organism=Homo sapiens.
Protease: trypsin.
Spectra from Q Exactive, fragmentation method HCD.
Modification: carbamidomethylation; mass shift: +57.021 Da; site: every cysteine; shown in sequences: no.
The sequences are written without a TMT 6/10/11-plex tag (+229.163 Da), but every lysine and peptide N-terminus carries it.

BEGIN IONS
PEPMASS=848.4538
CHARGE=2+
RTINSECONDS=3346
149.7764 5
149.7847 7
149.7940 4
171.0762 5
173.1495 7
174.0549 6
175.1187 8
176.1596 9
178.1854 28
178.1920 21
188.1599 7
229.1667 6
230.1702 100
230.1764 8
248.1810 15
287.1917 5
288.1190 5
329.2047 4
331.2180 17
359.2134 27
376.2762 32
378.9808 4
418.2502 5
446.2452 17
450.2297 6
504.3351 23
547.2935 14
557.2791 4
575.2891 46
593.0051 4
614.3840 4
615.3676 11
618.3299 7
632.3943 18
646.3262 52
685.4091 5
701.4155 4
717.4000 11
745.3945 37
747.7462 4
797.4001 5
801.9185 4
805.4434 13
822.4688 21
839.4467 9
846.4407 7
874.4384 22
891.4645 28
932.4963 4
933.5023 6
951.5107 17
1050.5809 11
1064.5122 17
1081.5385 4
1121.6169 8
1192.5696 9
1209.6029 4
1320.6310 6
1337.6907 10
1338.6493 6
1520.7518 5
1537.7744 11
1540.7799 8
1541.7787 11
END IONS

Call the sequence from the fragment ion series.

At charge 2+, a precursor m/z of 848.4538 gives a neutral mass of 1694.893 Da.

y series, reading in from the C-terminus, initial value water plus a proton (19.018):
y1 376.2762: +357.2584 = K(+229.16)
y2 504.3351: +128.0589 = Q
y3 632.3943: +128.0592 = Q
y4 822.4688: +190.0745 = W(+3.99)
y5 951.5107: +129.0419 = E
y6 1050.5809: +99.0702 = V
y7 1121.6169: +71.0360 = A
y9 1337.6907: +216.0738 = a gap (could be D + T, or E + S, in either order)
The gap from the last y ion to the whole peptide (MH+) is 358.21, which corresponds to E with the terminal +229.16

The b ions, taken from the N-terminus, build up from a proton (1.007):
b1 359.2134: +358.2061 = E with the terminal +229.16
b2 446.2452: +87.0318 = S
b3 575.2891: +129.0439 = E
b4 646.3262: +71.0371 = A
b5 745.3945: +99.0683 = V
b6 874.4384: +129.0439 = E
b7 1064.5122: +190.0738 = W(+3.99)
b8 1192.5696: +128.0574 = Q
b9 1320.6310: +128.0614 = Q
(MH+ - H2O) less the final b ion: 357.26 = K(+229.16)

The peptide ESEAVEW[+3.9949]QQK is the match, with a theoretical mass of 1694.888 Da.

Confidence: good, 90%
Peaks accounted for: 230.1702 [tag ion], 288.1190 [int. SEA], 331.2180 [a1], 359.2134 [b1], 376.2762 [y1], 418.2502 [a2], 446.2452 [b2], 504.3351 [y2], 547.2935 [a3], 557.2791 [b3-H2O], 575.2891 [b3], 614.3840 [y3-H2O], 615.3676 [y3-NH3], 618.3299 [a4], 632.3943 [y3], 646.3262 [b4], 717.4000 [a5], 745.3945 [b5], 805.4434 [y4-NH3], 822.4688 [y4], 839.4467 [prec-H2O++], 846.4407 [a6], 874.4384 [b6], 933.5023 [y5-H2O], 951.5107 [y5], 1050.5809 [y6], 1064.5122 [b7], 1121.6169 [y7], 1192.5696 [b8], 1320.6310 [b9], 1337.6907 [y9]